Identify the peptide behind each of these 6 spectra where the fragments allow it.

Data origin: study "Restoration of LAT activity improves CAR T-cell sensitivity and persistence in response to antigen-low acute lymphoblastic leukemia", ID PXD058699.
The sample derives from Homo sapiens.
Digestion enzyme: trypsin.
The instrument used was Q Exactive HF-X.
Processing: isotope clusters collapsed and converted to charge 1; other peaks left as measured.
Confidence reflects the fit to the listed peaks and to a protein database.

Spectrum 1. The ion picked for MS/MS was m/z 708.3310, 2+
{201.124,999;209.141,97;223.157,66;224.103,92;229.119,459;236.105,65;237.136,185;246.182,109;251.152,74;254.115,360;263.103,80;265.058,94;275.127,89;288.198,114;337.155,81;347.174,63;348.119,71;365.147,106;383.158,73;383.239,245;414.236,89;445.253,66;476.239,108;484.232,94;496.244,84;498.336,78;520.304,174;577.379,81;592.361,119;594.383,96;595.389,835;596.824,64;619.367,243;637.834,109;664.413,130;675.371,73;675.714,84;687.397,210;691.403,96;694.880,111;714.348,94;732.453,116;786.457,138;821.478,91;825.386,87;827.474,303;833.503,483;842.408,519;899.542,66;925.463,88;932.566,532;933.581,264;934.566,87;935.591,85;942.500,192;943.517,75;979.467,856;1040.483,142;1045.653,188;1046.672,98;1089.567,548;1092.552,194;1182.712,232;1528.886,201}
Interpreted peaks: 288.20 -> y2, 498.34 -> y4, 595.39 -> y5, 1040.48 -> y8, 229.12 -> b2, 664.41 -> y6-H3PO4, 827.47 -> y7-H3PO4, 942.50 -> y8-H3PO4, 1089.57 -> y9-H3PO4, 201.12 -> a2, 445.25 -> int(PPLH), 943.52 -> y8-H3PO4 13C
Proposed peptide: DLFDYS(+79.97)PPLHK(+4.03), probability 0.99
Precursor error: +0.2 ppm

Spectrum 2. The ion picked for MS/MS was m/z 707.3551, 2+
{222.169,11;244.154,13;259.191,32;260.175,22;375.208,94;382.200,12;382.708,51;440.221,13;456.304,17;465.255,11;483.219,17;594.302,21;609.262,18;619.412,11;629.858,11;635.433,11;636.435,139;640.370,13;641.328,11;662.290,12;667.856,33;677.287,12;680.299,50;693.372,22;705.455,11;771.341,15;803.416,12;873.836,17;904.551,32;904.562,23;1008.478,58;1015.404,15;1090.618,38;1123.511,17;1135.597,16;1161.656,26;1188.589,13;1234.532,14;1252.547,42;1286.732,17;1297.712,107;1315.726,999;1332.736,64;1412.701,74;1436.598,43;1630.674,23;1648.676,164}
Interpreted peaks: 636.44 -> y5, 803.42 -> y6, 1188.59 -> y11, 483.22 -> b6, 619.41 -> y5-NH3, 705.46 -> y6-H3PO4, 904.55 -> y9-H3PO4, 1090.62 -> y11-H3PO4, 1161.66 -> y12-H3PO4, 629.86 -> y13-H3PO4^2, 680.30 -> b9-H3PO4, 1135.60 -> b13-H3PO4
Proposed peptide: GPAGEAGAS(+79.97)PPVR(+6.02)R(+6.02), probability 0.99
Precursor error: -0.6 ppm

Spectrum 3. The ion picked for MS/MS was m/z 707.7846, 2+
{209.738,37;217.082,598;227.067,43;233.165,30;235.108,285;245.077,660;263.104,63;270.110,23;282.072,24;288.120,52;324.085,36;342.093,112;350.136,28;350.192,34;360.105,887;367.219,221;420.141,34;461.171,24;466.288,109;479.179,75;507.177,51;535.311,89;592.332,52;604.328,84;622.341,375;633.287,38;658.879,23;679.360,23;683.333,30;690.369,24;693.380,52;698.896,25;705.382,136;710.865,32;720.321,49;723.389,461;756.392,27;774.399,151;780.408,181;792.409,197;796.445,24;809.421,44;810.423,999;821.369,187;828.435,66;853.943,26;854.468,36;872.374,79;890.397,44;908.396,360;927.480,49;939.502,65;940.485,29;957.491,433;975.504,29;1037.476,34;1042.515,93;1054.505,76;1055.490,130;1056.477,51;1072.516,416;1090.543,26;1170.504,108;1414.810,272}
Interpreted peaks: 367.22 -> y2, 466.29 -> y3, 633.29 -> y4, 720.32 -> y5, 821.37 -> y6, 908.40 -> y7, 1170.50 -> y9, 245.08 -> b2, 360.11 -> b3, 507.18 -> b4, 350.19 -> y2-NH3, 535.31 -> y4-H3PO4, 622.34 -> y5-H3PO4, 723.39 -> y6-H3PO4, 810.42 -> y7-H3PO4, 890.40 -> y7-H2O, 957.49 -> y8-H3PO4, 1072.52 -> y9-H3PO4, 227.07 -> b2-H2O, 342.09 -> b3-H2O, 217.08 -> a2, 479.18 -> a4, 235.11 -> int(FS), 263.10 -> int(DF), 350.14 -> int(DFS)
Proposed peptide: DEDFSTSS(+79.97)VWR(+6.02), probability 0.95
Precursor error: +0.1 ppm

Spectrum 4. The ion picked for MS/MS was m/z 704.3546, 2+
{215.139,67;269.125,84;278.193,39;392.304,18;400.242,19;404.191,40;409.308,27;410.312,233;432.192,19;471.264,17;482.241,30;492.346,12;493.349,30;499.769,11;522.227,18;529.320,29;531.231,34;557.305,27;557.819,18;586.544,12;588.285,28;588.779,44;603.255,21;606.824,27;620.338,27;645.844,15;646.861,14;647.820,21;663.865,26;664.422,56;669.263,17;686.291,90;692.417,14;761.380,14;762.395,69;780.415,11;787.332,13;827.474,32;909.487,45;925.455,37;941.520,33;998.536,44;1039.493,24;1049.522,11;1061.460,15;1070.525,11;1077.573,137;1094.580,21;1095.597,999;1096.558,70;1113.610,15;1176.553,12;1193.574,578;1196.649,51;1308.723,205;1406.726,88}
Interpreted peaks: 410.31 -> y3, 762.40 -> y6, 925.46 -> y7, 1039.49 -> y8, 1193.57 -> y10, 647.82 -> y11^2, 215.14 -> b2, 392.30 -> y3-H2O, 493.35 -> y4-H3PO4, 664.42 -> y6-H3PO4, 827.47 -> y7-H3PO4, 941.52 -> y8-H3PO4, 471.26 -> y8-H3PO4^2, 998.54 -> y9-H3PO4, 499.77 -> y9-H3PO4^2, 1095.60 -> y10-H3PO4, 1176.55 -> y10-NH3, 588.29 -> y10-H2O^2, 588.78 -> y10-NH3^2, 1196.65 -> y11-H3PO4, 269.13 -> int(PGN), 432.19 -> int(PGNY), 603.26 -> int(PGNYGN)
Proposed peptide: ITPGNYGNT(+79.97)PR(+6.02)K(+4.03), probability 0.99
Precursor error: -0.4 ppm

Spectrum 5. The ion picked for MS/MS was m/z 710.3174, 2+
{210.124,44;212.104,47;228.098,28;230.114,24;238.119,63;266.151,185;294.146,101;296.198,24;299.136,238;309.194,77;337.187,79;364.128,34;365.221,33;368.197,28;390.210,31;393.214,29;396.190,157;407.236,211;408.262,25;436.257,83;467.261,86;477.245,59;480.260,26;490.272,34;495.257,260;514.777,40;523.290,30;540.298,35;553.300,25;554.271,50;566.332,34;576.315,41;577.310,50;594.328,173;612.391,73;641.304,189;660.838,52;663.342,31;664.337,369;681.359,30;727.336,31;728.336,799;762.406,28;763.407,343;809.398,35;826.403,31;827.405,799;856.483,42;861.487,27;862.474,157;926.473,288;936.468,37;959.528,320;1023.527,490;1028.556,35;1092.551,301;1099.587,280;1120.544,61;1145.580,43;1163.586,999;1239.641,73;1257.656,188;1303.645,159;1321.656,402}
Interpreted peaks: 407.24 -> y3, 554.27 -> y4, 641.30 -> y5, 728.34 -> y6, 827.41 -> y7, 926.47 -> y8, 1023.53 -> y9, 230.11 -> b3, 390.21 -> y3-NH3, 490.27 -> y4-CH4SO, 577.31 -> y5-CH4SO, 664.34 -> y6-CH4SO, 763.41 -> y7-CH4SO, 809.40 -> y7-H2O, 862.47 -> y8-CH4SO, 959.53 -> y9-CH4SO, 1092.55 -> y10-H3PO4, 1163.59 -> y11-H3PO4, 212.10 -> b3-H2O, 299.14 -> b4-H3PO4, 396.19 -> b5-H3PO4, 495.26 -> b6-H3PO4, 594.33 -> b7-H3PO4, 681.36 -> b8-H3PO4, 296.20 -> int(PVV), 364.13 -> int(S(+79.97)PV)
Proposed peptide: SAAS(+79.97)PVVSSM(+15.99)PER(+6.02), probability 0.98
Precursor error: -0.4 ppm

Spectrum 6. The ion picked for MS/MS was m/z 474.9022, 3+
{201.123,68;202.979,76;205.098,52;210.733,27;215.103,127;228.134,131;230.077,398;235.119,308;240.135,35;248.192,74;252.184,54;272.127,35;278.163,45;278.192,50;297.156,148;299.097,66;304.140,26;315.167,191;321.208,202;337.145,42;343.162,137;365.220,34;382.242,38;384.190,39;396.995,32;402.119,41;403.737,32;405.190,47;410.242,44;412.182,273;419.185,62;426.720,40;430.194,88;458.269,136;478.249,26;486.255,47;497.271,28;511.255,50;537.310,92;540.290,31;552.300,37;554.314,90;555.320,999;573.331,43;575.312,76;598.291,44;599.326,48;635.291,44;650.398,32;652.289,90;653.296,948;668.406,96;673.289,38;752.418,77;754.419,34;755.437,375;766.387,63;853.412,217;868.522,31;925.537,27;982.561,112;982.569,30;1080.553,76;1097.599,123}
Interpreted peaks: 252.18 -> y2, 419.19 -> y3, 653.30 -> y5, 766.39 -> y6, 853.41 -> y7, 1080.55 -> y10, 598.29 -> y11^2, 228.13 -> b3, 343.16 -> b4, 321.21 -> y3-H3PO4, 458.27 -> y4-H3PO4, 555.32 -> y5-H3PO4, 635.29 -> y5-H2O, 278.16 -> y5-H3PO4^2, 668.41 -> y6-H3PO4, 755.44 -> y7-H3PO4, 868.52 -> y8-H3PO4, 925.54 -> y9-H3PO4, 982.56 -> y10-H3PO4, 1097.60 -> y11-H3PO4, 315.17 -> a4, 201.12 -> int(LS), 215.10 -> int(VD), 230.08 -> int(DGG), 235.12 -> int(PH), 272.13 -> int(VDG), 402.12 -> int(PHS(+79.97))
Proposed peptide: GAVDGGLSIPHS(+79.97)TK(+4.03), probability 0.80 / GAVDGGLSIPHST(+79.97)K(+4.03), probability 0.20